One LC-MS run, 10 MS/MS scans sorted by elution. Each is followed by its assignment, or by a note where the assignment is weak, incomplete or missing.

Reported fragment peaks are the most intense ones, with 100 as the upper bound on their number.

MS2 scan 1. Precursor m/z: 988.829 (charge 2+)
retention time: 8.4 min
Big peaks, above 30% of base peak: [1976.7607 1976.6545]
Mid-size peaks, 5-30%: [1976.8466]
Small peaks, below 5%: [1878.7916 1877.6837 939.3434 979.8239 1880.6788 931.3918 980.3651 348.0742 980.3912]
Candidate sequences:
1. EDENDAS[Phospho]DDEDDDEKR (confidence 0.60)
2. another sequence or form (confidence 0.40)
Observed mass: 1975.643 Da
Peak identities: p-H2O++ (979.8239) | p+ (1976.6545)

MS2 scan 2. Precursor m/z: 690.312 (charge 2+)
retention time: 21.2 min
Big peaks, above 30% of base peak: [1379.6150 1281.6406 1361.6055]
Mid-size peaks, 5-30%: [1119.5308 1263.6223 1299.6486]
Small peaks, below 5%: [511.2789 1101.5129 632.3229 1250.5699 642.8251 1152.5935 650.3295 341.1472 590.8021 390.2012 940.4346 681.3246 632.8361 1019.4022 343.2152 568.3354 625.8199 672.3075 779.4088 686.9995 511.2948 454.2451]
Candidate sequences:
1. EMPQDLRS[Phospho]PAR (confidence 0.90)
Molecular formula: C53H91N18O21PS
Monoisotopic mass: 1378.6065 Da
Matched intensity: 51%
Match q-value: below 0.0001
Protein: Small glutamine-rich tetratricopeptide repeat-containing protein alpha (SGTA, O43765)
Observed mass: 1378.609 Da
Residues the ladder does not order: P3-D5, L6-S8, P9-R11
Peak identities: y(3)+ (343.2152) | y(6)++ (390.2012) | y(9)-H3PO4++ (511.2789) | y(5)-H3PO4+ (568.3354) | b(8)-H2O+ (1019.4022) | y(9)-H2O+ (1101.5129) | y(9)+ (1119.5308) | y(10)-H3PO4+ (1152.5935) | y(10)+ (1250.5699) | p+ (1379.6150)

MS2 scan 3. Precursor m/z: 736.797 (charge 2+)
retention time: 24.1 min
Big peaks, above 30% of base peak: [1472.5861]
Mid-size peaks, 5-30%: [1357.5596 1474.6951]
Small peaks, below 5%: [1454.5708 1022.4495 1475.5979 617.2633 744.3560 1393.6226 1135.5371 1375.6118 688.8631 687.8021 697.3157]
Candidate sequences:
1. DGYDYDGY[Phospho]RLR (confidence 0.75)
2. DGYDY[Phospho]DGYRLR (confidence 0.15)
Protein: Serine/arginine-rich splicing factor 1 (SRSF1, Q07955)
Observed mass: 1471.579 Da
Peak identities (first sequence): p-H3PO4++ (687.8021) | y(5)+ (744.3560) | y(7)+ (1022.4495) | y(10)+ (1357.5596) | p+ (1472.5861)

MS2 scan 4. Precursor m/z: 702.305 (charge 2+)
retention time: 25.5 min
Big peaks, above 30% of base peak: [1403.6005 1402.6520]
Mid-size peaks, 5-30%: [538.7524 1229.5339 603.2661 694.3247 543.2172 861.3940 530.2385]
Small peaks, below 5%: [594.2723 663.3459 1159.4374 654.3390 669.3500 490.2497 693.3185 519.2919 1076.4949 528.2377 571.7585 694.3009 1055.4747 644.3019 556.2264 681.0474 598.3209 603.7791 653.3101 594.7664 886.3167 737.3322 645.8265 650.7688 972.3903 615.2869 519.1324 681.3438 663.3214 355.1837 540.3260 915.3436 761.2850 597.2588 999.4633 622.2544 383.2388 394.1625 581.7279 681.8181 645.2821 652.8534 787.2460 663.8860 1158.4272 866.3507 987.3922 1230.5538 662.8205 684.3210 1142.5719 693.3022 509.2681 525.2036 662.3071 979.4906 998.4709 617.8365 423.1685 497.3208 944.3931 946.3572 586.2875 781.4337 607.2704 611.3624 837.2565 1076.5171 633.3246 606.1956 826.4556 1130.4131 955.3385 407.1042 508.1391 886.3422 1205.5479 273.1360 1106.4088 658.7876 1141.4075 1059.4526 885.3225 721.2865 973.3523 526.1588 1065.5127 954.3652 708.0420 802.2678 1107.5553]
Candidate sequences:
1. SSSSGHY[Phospho]VSWVK (confidence 0.90)
Molecular formula: C59H87N16O22P
Monoisotopic mass: 1402.5918 Da
Matched intensity: 39%
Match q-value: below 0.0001
Protein: Ubiquitin carboxyl-terminal hydrolase 14 (USP14, P54578)
Observed mass: 1402.595 Da
Residues the ladder does not order: G5-H6, Y7-V8, S9-W10, V11-K12
Peak identities: y(4)+ (519.2919) | b(6)-H2O+ (525.2036) | y(8)++ (528.2377) | b(6)+ (543.2172) | y(9)++ (571.7585) | p-H3PO4++ (653.3101) | y(11)++ (658.7876) | p-H2O++ (693.3022) | y(6)+ (861.3940) | b(8)+ (885.3225) | y(8)+ (1055.4747) | b(10)+ (1158.4272) | y(10)+ (1229.5339) | p+ (1403.6005)

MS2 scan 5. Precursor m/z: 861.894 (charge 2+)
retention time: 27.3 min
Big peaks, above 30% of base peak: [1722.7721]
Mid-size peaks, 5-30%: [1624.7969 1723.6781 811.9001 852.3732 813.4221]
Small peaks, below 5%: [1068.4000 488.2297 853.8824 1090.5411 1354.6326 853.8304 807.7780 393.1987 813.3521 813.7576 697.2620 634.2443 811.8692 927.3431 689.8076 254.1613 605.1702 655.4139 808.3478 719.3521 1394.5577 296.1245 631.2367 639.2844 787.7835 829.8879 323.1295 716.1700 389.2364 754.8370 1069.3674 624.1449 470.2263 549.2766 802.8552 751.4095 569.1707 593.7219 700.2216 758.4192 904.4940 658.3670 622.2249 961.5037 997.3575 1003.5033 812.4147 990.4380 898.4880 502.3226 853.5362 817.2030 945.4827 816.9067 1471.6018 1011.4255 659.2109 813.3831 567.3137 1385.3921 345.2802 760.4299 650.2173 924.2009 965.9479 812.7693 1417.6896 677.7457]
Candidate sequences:
1. RPS[Phospho]PDEPM[Oxidation]TNLELK (confidence 0.90)
Molecular formula: C69H116N19O28PS
Monoisotopic mass: 1721.7696 Da
Matched intensity: 34%
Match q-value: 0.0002
Protein: Cysteine and histidine-rich domain-containing protein 1 (CHORDC1, Q9UHD1)
Observed mass: 1721.773 Da
Residues the ladder does not order: R1-P2, S3-D5, P7-N10, E12-K14
Peak identities: b(2)+ (254.1613) | y(3)+ (389.2364) | y(4)+ (502.3226) | p-CH4SO++ (829.8879) | y(8)+ (961.5037) | y(9)+ (1090.5411) | p+ (1722.7721)

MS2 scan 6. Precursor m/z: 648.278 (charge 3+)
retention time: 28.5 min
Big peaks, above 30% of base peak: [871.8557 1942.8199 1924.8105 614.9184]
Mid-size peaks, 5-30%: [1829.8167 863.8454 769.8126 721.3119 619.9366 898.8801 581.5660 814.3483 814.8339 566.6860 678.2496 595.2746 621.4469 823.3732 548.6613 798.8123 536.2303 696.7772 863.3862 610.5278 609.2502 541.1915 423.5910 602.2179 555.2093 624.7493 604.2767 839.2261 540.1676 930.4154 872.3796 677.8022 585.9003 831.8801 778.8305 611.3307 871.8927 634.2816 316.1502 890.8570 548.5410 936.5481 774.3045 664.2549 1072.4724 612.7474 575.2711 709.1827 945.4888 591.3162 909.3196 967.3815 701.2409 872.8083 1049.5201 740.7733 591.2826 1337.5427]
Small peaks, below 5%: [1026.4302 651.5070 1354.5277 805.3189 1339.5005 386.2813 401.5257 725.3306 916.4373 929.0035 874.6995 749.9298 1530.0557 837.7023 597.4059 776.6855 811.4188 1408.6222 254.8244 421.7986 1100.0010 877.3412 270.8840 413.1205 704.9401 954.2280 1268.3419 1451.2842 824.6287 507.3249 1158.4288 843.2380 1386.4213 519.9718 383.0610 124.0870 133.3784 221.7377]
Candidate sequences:
1. SLDADSFHY[Phospho]HTLEEAK (confidence 0.90)
Molecular formula: C82H120N21O32P
Monoisotopic mass: 1941.8146 Da
Matched intensity: 31%
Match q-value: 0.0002
Protein: Uncharacterized protein C19orf44 (C19orf44, Q9H6X5)
Observed mass: 1941.812 Da
Residues the ladder does not order: S1-L2, F7-T11, L12-E13, E14-K16
Peak identities: b(3)+ (316.1502) | y(10)++ (677.8022) | y(11)++ (721.3119) | y(12)-H2O++ (769.8126) | y(12)++ (778.8305) | b(13)++ (798.8123) | y(13)++ (814.3483) | y(14)++ (871.8557) | y(10)-NH3+ (1337.5427) | b(11)+ (1354.5277) | p+ (1942.8199)

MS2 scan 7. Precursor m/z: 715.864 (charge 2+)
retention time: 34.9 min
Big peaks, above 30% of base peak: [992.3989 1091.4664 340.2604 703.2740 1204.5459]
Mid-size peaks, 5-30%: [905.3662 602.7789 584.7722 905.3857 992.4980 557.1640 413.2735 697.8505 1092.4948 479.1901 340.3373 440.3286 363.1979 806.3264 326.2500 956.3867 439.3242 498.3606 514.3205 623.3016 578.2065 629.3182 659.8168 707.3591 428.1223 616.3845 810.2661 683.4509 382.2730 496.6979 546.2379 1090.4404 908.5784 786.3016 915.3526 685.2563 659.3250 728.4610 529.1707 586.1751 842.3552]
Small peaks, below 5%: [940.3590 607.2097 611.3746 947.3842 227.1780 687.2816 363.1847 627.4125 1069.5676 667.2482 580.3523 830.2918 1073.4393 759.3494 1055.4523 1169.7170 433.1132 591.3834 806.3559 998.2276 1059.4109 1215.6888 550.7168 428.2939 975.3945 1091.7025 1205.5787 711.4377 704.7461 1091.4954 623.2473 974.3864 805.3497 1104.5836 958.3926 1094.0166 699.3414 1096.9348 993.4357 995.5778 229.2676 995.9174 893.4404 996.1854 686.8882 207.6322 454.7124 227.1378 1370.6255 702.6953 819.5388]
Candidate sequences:
1. LLIVSTTPY[Phospho]SEK (confidence 0.99)
Molecular formula: C62H104N13O23P
Monoisotopic mass: 1429.7106 Da
Matched intensity: 57%
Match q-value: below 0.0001
Protein: RuvB-like 2 (RUVBL2, Q9Y230)
Observed mass: 1429.713 Da
Residues the ladder does not order: P8-Y9, S10-K12
Peak identities: b(2)+ (227.1780) | b(3)+ (340.2604) | y(3)+ (363.1847) | LIVS internal (413.2735) | PY[Phospho]S internal (428.1223) | b(4)+ (439.3242) | y(8)++ (496.6979) | TPY[Phospho]S internal (529.1707) | y(9)++ (546.2379) | PY[Phospho]SE internal (557.1640) | y(10)++ (602.7789) | b(6)+ (627.4125) | y(11)++ (659.3250) | y(5)-H2O+ (685.2563) | y(5)+ (703.2740) | p-NH3++ (707.3591) | b(7)+ (728.4610) | y(6)-H2O+ (786.3016) | y(7)+ (905.3662) | y(8)-H2O+ (974.3864) | y(8)+ (992.3989) | y(9)-H2O+ (1073.4393) | y(9)+ (1091.4664) | y(10)+ (1204.5459)

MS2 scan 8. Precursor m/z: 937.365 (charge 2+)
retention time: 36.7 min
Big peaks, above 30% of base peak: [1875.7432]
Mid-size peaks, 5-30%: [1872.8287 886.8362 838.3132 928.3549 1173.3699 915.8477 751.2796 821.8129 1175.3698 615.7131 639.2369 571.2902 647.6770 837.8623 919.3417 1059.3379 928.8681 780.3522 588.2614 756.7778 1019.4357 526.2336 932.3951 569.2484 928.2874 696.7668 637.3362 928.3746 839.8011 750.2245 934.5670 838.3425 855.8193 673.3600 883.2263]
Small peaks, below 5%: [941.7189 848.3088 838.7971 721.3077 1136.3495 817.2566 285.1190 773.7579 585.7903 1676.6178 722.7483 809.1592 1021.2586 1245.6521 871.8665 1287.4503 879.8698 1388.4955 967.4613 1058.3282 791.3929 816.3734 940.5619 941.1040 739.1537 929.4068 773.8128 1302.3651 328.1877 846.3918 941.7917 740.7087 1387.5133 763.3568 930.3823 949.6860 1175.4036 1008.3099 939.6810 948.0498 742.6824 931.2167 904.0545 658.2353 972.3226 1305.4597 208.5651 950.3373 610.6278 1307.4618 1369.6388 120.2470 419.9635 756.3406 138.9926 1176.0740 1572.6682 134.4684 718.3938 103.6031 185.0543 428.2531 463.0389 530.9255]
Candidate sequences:
1. TPSSNTLDDY[Phospho]MSC[Carbamidomethyl]FR (confidence 0.99)
Molecular formula: C74H113N20O31PS2
Monoisotopic mass: 1872.7060 Da
Matched intensity: 18%
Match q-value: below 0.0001
Protein: Dual specificity protein kinase TTK (TTK, P33981)
Observed mass: 1872.715 Da
Residues the ladder does not order: D9-M11, S12-R15
Peak identities: y(4)+ (569.2484) | b(6)+ (588.2614) | y(11)++ (751.2796) | b(8)+ (816.3734) | y(13)++ (838.3132) | y(14)++ (886.8362) | p-H2O++ (928.3549) | y(7)+ (1058.3282) | y(8)+ (1173.3699) | b(11)-H2O+ (1287.4503) | b(11)+ (1305.4597) | y(10)+ (1387.5133)

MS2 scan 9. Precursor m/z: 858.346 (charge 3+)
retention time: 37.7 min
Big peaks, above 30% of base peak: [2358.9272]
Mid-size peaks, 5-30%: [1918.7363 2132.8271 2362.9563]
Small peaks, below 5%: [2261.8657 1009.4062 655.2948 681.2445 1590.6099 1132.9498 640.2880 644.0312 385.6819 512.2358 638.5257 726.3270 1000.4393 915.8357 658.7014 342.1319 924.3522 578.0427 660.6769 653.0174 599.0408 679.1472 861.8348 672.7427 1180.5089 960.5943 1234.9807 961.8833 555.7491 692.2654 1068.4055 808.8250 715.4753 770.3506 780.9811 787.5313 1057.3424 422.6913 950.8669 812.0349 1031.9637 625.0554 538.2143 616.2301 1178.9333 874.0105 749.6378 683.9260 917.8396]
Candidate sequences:
1. DVPEDVAQEMVESGY[Phospho]VC[Carbamidomethyl]EGDHK (confidence 0.85)
2. another sequence or form (confidence 0.15)
Molecular formula: C103H158N27O44PS2
Monoisotopic mass: 2572.0135 Da
Matched intensity: 72%
Protein: Serine/threonine-protein kinase WNK1 (WNK1, Q9H4A3)
Observed mass: 2572.016 Da
Residues the ladder does not order: D1-V2, Q8-E9, M10-E12, S13-Y15, V16-K22
Peak identities: PED internal (342.1319) | y(7)++ (422.6913) | PEDVA internal (512.2358) | b(5)-H2O+ (538.2143) | y(10)++ (616.2301) | b(6)+ (655.2948) | b(7)+ (726.3270) | y(15)-NH3++ (915.8357) | y(15)++ (924.3522) | y(16)-H2O++ (950.8669) | y(17)++ (1009.4062) | y(13)+ (1590.6099) | y(16)+ (1918.7363) | y(18)+ (2132.8271) | y(19)+ (2261.8657) | y(20)+ (2358.9272)

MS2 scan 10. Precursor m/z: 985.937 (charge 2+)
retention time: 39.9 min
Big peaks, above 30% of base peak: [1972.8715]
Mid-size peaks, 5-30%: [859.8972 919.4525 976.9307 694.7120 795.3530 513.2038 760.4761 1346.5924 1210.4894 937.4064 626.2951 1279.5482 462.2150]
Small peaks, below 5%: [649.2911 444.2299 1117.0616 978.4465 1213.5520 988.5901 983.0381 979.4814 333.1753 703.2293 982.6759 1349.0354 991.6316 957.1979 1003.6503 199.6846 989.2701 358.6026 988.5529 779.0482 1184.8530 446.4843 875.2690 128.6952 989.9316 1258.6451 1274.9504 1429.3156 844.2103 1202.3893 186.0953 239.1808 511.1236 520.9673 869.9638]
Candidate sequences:
1. DHPYIQY[Phospho]NVLWEEGK (confidence 0.90)
Molecular formula: C88H124N21O29P
Monoisotopic mass: 1969.8611 Da
Matched intensity: 18%
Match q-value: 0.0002
Protein: Symplekin (SYMPK, Q92797)
Observed mass: 1969.859 Da
Residues the ladder does not order: D1-H2, P3-Y4, Q6-V9, L10-W11, E13-K15
Peak identities: y(3)+ (333.1753) | y(4)+ (462.2150) | b(4)+ (513.2038) | b(5)+ (626.2951) | y(13)++ (859.8972) | p-H2O++ (976.9307) | b(9)+ (1210.4894)

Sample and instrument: Sample species: Homo sapiens. HEK293T cells expressing GFP-fused SRC kinase domain variants were compared with GFP-only control cells. Phosphopeptides were enriched and analysed by phosphoproteomics to study the effects of the variants. Sample details: strain: HEK293T; material: cell lysate; extract: TiO2 phosphopeptide enrichment. The digestion used trypsin.